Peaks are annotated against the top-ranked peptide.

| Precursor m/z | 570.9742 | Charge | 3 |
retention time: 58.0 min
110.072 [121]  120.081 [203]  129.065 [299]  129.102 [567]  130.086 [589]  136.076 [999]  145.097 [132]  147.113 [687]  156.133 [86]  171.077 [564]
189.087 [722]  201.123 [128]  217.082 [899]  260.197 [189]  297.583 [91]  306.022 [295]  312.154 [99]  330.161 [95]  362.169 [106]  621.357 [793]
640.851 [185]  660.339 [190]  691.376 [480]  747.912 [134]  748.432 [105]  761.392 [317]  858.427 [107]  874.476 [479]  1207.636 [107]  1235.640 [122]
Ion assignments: 147.113 = y1 +K, 260.197 = y2 +L, 621.357 = y5 +PTY, 640.851 = y11^2, 691.376 = y12^2 +T, 747.912 = y13^2 +L, 217.082 = b2 +TD, 330.161 = b3 +L, 129.102 = y1-H2O, 130.086 = y1-NH3, 312.154 = b3-H2O, 189.087 = a2, 129.065 = int(GA), 362.169 = int(PTY), 120.081 = Imm-F, 136.076 = Imm-Y
Peptide matches:
  TDLTGAFRLDPTYLK	very likely
Modifications: none; Theoretical neutral mass: 1709.8988 Da; Precursor mass error: +1.1 ppm; Matched intensity: 71%; Cleavages seen: 6 of 14; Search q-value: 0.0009; Source protein: Aromatic-L-amino-acid decarboxylase (DDC, P20711); Residues: 320-334; Organism: Homo sapiens; Precursor neutral mass: 1709.901 Da; Residues whose order the peaks leave open: T1-D2, G5-D10, P11-Y13

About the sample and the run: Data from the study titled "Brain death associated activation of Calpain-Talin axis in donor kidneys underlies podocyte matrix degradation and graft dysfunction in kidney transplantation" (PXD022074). Material from Homo sapiens was analysed. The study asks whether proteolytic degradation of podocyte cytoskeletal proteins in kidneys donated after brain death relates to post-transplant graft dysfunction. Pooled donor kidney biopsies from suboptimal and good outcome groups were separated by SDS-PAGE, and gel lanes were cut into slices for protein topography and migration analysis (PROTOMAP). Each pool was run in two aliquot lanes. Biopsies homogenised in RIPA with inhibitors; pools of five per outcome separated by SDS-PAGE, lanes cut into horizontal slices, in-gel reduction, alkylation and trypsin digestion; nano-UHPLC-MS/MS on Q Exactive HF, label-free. Recorded for this sample: run type: fraction series; material: kidney cortex biopsy, pooled; fraction: gel slice 13. Protease used: trypsin. MS/MS acquired on Q Exactive HF.